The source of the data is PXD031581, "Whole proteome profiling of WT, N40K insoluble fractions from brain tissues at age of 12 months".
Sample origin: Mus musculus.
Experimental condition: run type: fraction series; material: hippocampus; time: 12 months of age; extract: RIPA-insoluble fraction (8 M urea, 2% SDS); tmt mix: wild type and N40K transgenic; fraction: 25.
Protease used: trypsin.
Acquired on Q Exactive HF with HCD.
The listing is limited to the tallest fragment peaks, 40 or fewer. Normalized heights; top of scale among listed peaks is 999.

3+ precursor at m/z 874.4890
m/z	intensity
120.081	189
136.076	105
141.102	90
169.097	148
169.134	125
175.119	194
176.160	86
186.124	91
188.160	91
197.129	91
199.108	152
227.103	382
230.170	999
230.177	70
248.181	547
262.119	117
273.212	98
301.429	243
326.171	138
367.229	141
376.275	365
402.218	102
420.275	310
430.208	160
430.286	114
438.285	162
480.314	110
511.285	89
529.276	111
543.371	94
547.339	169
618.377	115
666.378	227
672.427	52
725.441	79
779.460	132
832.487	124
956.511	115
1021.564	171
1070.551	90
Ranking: {"[TMT6plex]-TVLGQQILGHLDSSSLALPSEAR": "60%", "other": "40%"}
Fragment annotation: 175.12: y1, 230.17: whole tag, 430.29: b2, 543.37: b3